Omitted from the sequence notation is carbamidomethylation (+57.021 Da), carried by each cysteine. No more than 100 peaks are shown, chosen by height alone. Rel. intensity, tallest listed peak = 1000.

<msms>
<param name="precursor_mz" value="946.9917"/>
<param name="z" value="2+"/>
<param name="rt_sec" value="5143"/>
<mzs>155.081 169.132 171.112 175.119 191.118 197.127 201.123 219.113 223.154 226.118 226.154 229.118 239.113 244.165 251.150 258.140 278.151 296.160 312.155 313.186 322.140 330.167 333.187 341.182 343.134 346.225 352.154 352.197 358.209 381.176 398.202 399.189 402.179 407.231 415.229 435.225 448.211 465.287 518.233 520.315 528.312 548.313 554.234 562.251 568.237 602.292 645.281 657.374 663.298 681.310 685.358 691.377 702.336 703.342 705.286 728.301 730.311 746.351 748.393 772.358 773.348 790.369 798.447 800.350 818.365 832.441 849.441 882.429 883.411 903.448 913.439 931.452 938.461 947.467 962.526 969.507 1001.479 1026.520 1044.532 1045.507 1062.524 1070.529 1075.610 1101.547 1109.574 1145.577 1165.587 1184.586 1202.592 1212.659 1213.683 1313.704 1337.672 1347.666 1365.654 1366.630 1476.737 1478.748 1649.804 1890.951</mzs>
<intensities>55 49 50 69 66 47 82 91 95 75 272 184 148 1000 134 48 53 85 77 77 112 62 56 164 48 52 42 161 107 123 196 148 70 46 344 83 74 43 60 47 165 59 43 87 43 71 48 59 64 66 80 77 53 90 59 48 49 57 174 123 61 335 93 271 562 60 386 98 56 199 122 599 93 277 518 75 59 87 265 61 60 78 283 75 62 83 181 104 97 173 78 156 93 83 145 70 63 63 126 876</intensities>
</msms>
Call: LDTSYTHLLTGYIGNPK, firm
Formula: C86H133N21O27; Error: +0.5 ppm; Intensity explained: 67%; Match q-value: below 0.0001; Observed mass: 1891.969 Da
Marked peaks: 171.112 is int IG, 201.123 is a2+, 223.154 is int HL-CO, 226.154 is y2-H2O+, 229.118 is b2+, 239.113 is int TH, 244.165 is y2+, 251.150 is int HL, 312.155 is b3-H2O+, 322.140 is int TGY, 330.167 is b3+, 341.182 is y3-NH3+, 352.197 is int THL, 358.209 is y3+, 398.202 is y4-NH3+, 399.189 is b4-H2O+, 402.179 is int YTH, 415.229 is y4+, 435.225 is int LTGY, 528.312 is y5+, 562.251 is b5-H2O+, 657.374 is y12++, 663.298 is b6-H2O+, 681.310 is b6+, 691.377 is y6+, 748.393 is y7+, 790.369 is a7+, 800.350 is b7-H2O+, 818.365 is b7+, 849.441 is y8+, 903.448 is a8+, 913.439 is b8-H2O+, 931.452 is b8+, 938.461 is precursor-NH3++, 962.526 is y9+, 1026.520 is b9-H2O+, 1044.532 is b9+, 1075.610 is y10+, 1145.577 is b10+, 1184.586 is b11-H2O+, 1202.592 is b11+, 1212.659 is y11+, 1313.704 is y12+, 1337.672 is a12+, 1347.666 is b12-H2O+, 1365.654 is b12+, 1478.748 is b13+, 1649.804 is b15+

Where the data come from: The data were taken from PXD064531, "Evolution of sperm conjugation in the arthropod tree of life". The peptides come from proteins digested with trypsin. Mass spectrometer used: Orbitrap Fusion Lumos.